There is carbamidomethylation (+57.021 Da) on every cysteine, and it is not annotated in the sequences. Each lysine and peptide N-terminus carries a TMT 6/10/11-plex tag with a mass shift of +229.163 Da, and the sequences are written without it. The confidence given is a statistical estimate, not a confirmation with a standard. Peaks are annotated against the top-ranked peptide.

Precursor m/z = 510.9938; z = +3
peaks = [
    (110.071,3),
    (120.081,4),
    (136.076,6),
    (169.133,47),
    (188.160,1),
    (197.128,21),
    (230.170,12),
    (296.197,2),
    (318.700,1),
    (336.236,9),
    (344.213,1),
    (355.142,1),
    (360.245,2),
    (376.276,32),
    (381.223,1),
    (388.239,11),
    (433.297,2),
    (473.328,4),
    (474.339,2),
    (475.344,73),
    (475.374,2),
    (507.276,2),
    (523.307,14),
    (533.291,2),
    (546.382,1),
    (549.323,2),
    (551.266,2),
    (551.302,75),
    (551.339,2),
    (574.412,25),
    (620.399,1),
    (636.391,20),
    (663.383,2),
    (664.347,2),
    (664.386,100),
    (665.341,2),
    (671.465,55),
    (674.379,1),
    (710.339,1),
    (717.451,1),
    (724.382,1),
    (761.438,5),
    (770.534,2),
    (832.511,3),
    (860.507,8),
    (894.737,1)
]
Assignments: imm Y 136.076, int PV-CO 169.133, int PV 197.128, intact tag 230.170, int VPV 296.197, y4(2+) 336.236, a2 360.245, y1 376.276, b2 388.239, y2 475.344, a3 523.307, b3-H2O 533.291, b3 551.302, y3 574.412, a4 636.391, b4 664.386, y4 671.465, b5 761.438, y5 770.534, a6 832.511, b6 860.507
Candidate: GTYIPVPVVK (99%)
Modifications: only the fixed ones; Formula: C68[13C]8H125N13[15N]2O17; Matched intensity: 92%; Backbone bonds with an ion: 8 of 9; Source protein: Coagulation factor XIII A chain (F13a1, Q8BH61); Protein's organism: Mus musculus; Observed mass: 1529.960 Da; Order not shown by the fragments: G1-T2

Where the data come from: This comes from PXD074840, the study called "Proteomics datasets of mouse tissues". Species sampled: Mus musculus. Sample details: strain: C57BL/6N; sex: male and female mixed in TMT set. Cleaved with trypsin. The measurements used Orbitrap Exploris 240 as the mass spectrometer and HCD for fragmentation.